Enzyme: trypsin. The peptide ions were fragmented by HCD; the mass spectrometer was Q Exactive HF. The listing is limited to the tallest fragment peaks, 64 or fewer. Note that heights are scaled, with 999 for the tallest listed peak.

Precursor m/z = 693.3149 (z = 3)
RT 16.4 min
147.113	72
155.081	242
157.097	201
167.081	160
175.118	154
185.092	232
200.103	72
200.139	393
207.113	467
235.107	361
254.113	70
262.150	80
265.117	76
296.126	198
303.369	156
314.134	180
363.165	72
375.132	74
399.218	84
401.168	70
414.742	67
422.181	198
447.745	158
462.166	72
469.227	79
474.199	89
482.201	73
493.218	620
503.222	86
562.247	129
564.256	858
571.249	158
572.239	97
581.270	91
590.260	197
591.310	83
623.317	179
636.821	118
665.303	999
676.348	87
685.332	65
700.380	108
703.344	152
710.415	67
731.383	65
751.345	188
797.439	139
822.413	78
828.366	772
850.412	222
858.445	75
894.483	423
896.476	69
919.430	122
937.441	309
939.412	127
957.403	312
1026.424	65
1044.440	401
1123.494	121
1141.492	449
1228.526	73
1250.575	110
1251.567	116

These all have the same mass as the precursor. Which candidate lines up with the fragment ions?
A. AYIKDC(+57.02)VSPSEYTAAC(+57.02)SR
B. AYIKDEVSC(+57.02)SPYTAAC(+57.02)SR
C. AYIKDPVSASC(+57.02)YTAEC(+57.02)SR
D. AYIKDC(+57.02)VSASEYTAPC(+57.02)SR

Candidate A.

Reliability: confident
Peak annotations: 175.118 [y1] | 262.150 [y2] | 422.181 [y3] | 493.218 [y4] | 564.256 [y5] | 665.303 [y6] | 828.366 [y7] | 957.403 [y8] | 1044.440 [y9] | 1141.492 [y10] | 571.249 [y10²⁺] | 1228.526 [y11] | 235.107 [b2] | 591.310 [b5] | 751.345 [b6] | 850.412 [b7] | 937.441 [b8] | 469.227 [b8²⁺] | 1250.575 [b11] | 1026.424 [y9-H2O] | 562.247 [y10-H2O²⁺] | 919.430 [b8-H2O] | 207.113 [a2] | 822.413 [a7] | 157.097 [internal SP-CO] | 167.081 [internal SP-H2O] | 185.092 [internal SP] | 265.117 [internal YT] | 296.126 [internal PSE-H2O] | 314.134 [internal PSE] | 375.132 [internal DC(+57.02)V] | 401.168 [internal SPSE] | 462.166 [internal DC(+57.02)VS]